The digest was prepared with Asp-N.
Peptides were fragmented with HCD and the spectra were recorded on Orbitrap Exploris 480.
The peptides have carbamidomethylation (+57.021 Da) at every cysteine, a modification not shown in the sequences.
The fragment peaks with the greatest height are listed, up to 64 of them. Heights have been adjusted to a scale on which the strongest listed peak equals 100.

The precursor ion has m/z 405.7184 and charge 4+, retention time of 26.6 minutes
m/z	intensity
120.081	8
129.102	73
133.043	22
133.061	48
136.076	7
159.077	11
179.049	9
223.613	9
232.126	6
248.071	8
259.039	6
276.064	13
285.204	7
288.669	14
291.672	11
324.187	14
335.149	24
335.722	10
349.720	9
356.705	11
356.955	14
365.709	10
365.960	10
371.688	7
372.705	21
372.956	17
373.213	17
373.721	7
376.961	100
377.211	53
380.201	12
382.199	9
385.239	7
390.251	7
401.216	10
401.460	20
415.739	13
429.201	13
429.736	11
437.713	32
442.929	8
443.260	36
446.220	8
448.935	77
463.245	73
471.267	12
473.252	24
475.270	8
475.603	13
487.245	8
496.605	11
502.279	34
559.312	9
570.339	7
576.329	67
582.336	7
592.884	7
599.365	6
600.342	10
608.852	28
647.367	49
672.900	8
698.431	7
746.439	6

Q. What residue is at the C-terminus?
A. It is cysteine (C).

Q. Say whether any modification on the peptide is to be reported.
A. No reportable modification.

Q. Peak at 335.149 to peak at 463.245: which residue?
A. The gap is 128.096, which matches lysine (K), residue mass 128.095.

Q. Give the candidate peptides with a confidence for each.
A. DCKVRSQVALKRC (almost certain)

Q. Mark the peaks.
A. 376.961: y12(4+), 448.935: y11(3+), 463.245: y3, 576.329: y4, 377.211: y12(4+) iso1, 647.367: y5, 502.279: y12(3+), 437.713: b7(2+), 608.852: y10(2+), 335.149: y2, 133.043: imm(C(cam)), 401.460: prec-NH3(4+), 373.213: y9(3+), 324.187: y5(2+), 288.669: y4(2+), 276.064: b2, 429.201: b7-NH3(2+), 471.267: internal VRSQ, 401.216: prec-H2O(4+), 600.342: y10-NH3(2+), 223.613: y3-NH3(2+), 559.312: y9(2+), 179.049: y1, 672.900: y11(2+), 487.245: b8(2+), 248.071: a2, 446.220: y3-NH3, 373.721: y6(2+), 285.204: internal KR, 746.439: y6, 232.126: y3(2+)